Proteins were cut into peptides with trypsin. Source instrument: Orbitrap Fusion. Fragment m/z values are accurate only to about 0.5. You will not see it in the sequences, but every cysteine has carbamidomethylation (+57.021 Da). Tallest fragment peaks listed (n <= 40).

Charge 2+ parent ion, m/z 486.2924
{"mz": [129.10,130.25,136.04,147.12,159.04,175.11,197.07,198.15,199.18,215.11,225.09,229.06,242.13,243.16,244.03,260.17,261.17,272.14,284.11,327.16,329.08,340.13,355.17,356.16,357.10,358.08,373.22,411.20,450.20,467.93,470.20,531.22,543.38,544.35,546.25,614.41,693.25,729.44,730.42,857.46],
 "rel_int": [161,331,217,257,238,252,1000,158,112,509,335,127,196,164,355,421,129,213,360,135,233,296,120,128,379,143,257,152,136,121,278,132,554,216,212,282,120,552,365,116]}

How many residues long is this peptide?
9 residues in total.

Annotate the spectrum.
129.10: y1-H2O; 147.12: y1; 215.11: a2; 225.09: b2-H2O; 242.13: y2-H2O; 244.03: y4^2; 260.17: y2; 272.14: y5^2; 340.13: b3-H2O; 355.17: y3-H2O; 356.16: y3-NH3 or y7-H2O^2; 373.22: y3; 411.20: b4-H2O; 543.38: y5; 544.35: y5 iso1; 614.41: y6; 729.44: y7

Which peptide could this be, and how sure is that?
{"ELDAGLILK": "very high"}

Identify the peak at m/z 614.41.
You are looking at y6 at m/z 614.41, which corresponds to the last 6 residues (AGLILK), charge 1+.

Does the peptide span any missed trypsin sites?
The peptide contains none.

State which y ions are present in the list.
y1, y2, y3, y4, y5, y6 and y7.

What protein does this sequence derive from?
Gamma-glutamyl phosphate reductase (proA, Q112S1), residues 103 to 111.